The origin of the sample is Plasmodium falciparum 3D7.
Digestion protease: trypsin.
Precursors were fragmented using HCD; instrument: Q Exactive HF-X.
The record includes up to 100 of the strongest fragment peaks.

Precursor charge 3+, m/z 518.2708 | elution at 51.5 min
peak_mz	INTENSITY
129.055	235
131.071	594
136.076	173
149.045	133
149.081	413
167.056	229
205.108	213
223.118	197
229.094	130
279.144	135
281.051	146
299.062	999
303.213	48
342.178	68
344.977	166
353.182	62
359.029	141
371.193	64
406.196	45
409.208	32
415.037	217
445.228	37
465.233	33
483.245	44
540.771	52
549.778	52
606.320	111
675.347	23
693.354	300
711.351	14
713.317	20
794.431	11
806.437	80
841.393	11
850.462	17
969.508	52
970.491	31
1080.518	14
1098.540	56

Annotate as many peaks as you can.
303.213 y2, 606.320 y5, 693.354 y6, 806.437 y7, 969.508 y8, 1098.540 y9, 549.778 y9²⁺, 229.094 b2, 342.178 b3, 675.347 y6-H2O, 1080.518 y9-H2O, 540.771 y9-H2O²⁺, 406.196 internal-IEY, 136.076 imm. Y

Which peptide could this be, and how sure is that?
NNLIEYISSTDRK (firm, 99%)